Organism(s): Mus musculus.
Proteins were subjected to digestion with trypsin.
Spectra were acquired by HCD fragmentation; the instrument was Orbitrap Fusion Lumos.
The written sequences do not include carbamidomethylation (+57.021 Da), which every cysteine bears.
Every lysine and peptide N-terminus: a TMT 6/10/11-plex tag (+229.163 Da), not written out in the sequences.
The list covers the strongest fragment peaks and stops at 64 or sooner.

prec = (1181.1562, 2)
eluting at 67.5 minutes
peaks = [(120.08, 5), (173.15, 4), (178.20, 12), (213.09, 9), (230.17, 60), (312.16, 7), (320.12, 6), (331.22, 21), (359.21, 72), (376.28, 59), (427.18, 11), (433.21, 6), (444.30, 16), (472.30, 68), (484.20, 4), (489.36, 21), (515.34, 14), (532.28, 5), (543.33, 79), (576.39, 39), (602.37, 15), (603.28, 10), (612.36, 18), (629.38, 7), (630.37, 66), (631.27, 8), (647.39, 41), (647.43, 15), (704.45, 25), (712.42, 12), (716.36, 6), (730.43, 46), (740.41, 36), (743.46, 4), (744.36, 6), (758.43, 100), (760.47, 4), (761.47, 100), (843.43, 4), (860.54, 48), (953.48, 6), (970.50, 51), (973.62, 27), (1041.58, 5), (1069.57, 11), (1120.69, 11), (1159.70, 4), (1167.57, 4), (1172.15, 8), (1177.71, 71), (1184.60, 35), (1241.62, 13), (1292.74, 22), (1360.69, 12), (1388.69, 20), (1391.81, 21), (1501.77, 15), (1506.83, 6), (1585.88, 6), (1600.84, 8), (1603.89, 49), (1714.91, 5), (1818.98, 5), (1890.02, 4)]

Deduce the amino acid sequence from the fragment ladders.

At charge 2+, a precursor m/z of 1181.1562 gives a neutral mass of 2360.298 Da.

y ions in order from the C-terminus, measured from water plus a proton (19.018):
y1 376.28: +357.26 = K(+229.16)
y2 489.36: +113.08 = L/I
y3 576.39: +87.03 = S
y4 647.43: +71.04 = A
y5 704.45: +57.02 = G
y6 761.47: +57.02 = G
y7 860.54: +99.07 = V
y8 973.62: +113.08 = L/I
y9 1120.69: +147.07 = F
y10 1177.71: +57.02 = G
y11 1292.74: +115.03 = D
y12 1391.81: +99.07 = V
y13 1506.83: +115.02 = D
y14 1603.89: +97.06 = P
y16 1818.98: +215.09 = a gap consistent with N + T, or Q + S
y17 1890.02: +71.04 = A
Delta (MH+ - last y): 471.29 = a gap consistent with E + L/I, after taking off the terminal +229.16

b series from the N-terminal end, starting value H+ (1.007):
b1 359.21: +358.20 = E with the terminal +229.16
b2 472.30: +113.09 = L/I
b3 543.33: +71.03 = A
b4 630.37: +87.04 = S
b5 758.43: +128.06 = Q
b7 970.50: +212.07 = a gap consistent with D + P
b8 1069.57: +99.07 = V
b9 1184.60: +115.03 = D
b10 1241.62: +57.02 = G
b11 1388.69: +147.07 = F
b12 1501.77: +113.08 = L/I
b13 1600.84: +99.07 = V

Spectrum assigned to ELASQPDVDGFLVGGASLK (calc. 2360.299 Da). The masses do not tell L from I, so that choice is not read from the ladders.

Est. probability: 0.99
Assignments: Imm-F = 120.08; int PD = 213.09; cleaved tag = 230.17; int PDV = 312.16; int DGF = 320.12; a1 = 331.22; b1 = 359.21; y1 = 376.28; int PDVD = 427.18; int DGFL = 433.21; a2 = 444.30; b2 = 472.30; int PDVDG = 484.20; y2 = 489.36; a3 = 515.34; b3 = 543.33; y3 = 576.39; a4 = 602.37; b4-H2O = 612.36; b4 = 630.37; int PDVDGF = 631.27; y4 = 647.43; y5 = 704.45; a5 = 730.43; b5-H2O = 740.41; y6-H2O = 743.46; b5 = 758.43; y6 = 761.47; y7 = 860.54; b7-NH3 = 953.48; b7 = 970.50; y8 = 973.62; a8 = 1041.58; b8 = 1069.57; y9 = 1120.69; y10-H2O = 1159.70; b9-NH3 = 1167.57; parent-H2O^2 = 1172.15; y10 = 1177.71; b9 = 1184.60; b10 = 1241.62; y11 = 1292.74; a11 = 1360.69; b11 = 1388.69; y12 = 1391.81; b12 = 1501.77; y13 = 1506.83; y14-H2O = 1585.88; b13 = 1600.84; y14 = 1603.89; y16 = 1818.98; y17 = 1890.02